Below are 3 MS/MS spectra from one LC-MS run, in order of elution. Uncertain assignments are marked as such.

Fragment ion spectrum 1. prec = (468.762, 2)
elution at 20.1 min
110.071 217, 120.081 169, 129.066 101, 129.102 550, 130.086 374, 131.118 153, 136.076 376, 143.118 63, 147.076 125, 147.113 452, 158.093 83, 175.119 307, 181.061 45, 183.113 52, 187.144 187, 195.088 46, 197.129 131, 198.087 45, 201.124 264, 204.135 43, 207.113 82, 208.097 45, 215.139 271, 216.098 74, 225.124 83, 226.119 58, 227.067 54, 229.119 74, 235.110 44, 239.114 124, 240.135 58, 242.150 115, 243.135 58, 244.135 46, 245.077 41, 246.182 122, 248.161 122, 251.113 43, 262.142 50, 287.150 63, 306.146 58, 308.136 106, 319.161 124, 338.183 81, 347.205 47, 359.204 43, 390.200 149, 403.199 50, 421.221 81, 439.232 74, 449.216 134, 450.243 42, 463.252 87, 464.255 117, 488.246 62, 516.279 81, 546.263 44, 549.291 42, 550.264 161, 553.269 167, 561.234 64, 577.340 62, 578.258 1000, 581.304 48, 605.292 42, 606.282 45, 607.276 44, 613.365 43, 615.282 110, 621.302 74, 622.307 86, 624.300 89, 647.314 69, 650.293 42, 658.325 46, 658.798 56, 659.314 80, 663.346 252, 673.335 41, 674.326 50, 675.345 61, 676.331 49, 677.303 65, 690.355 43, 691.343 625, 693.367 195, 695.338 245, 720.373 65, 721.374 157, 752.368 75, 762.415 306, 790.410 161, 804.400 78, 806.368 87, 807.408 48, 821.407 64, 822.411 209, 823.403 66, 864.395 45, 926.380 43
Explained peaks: nothing assigned
Putative IDs: unknown

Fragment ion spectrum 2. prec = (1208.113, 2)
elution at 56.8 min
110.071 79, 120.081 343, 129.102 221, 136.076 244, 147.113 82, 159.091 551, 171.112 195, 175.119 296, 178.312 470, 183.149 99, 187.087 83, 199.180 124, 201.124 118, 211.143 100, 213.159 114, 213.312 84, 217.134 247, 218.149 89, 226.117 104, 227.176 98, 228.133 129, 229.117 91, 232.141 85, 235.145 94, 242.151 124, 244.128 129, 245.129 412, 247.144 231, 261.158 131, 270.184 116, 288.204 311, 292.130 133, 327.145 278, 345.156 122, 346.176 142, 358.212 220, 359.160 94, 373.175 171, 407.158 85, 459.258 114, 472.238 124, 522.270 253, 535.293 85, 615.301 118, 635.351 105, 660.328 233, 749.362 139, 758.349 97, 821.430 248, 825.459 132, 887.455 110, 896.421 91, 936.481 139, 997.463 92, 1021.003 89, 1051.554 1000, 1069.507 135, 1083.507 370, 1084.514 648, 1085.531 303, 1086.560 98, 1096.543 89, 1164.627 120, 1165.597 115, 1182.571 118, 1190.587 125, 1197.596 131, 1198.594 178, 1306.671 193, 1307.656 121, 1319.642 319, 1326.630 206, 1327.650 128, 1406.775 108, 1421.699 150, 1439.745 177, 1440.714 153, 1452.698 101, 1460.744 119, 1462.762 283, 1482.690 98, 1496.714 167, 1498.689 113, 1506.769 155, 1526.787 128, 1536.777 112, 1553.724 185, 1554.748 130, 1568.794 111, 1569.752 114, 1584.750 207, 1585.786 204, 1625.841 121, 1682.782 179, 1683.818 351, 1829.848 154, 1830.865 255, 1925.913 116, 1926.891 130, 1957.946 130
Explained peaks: {"175.119": "y1", "522.270": "y4", "635.351": "y5", "821.430": "y6", "1306.671": "y11", "1421.699": "y12", "1584.750": "y13", "1683.818": "y14", "227.176": "b2", "245.129": "y2-NH3", "615.301": "b6-H2O", "199.180": "a2", "292.130": "internal FSG", "407.158": "internal FSGD", "120.081": "imm. F", "136.076": "imm. Y", "159.091": "imm. W"}
Putative IDs:
1. ILFSGDVVYDGSLIDWLPYSR (confidence 85%)
Share of listed intensity explained: 22%
Cleavages seen: 9 of 20
Order not shown by the fragments: F3-V7, G11-D15, P18-S20

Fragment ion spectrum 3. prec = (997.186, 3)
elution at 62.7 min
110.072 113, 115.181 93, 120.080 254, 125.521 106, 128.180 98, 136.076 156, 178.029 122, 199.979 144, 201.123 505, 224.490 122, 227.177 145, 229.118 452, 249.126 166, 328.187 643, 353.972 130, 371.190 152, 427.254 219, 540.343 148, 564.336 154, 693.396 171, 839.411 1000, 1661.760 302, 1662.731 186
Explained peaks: nothing assigned
Putative IDs: unidentified

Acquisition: The sample originates from Homo sapiens. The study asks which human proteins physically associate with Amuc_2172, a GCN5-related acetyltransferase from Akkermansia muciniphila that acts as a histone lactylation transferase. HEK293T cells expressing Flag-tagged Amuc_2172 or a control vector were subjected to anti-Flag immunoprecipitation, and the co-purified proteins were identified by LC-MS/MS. HEK293T cells overexpressing Flag-tagged Amuc_2172 or control vector; anti-Flag magnetic bead immunoprecipitation; LC-MS/MS on Orbitrap Fusion Lumos. Experimental condition: strain: HEK293T; material: cells; genotype: overexpression of Flag-tagged Amuc_2172; treatment: bait: Flag-Amuc_2172; extract: anti-Flag immunoprecipitation. Protease: trypsin. Instrument = Orbitrap Fusion Lumos; fragmentation = HCD.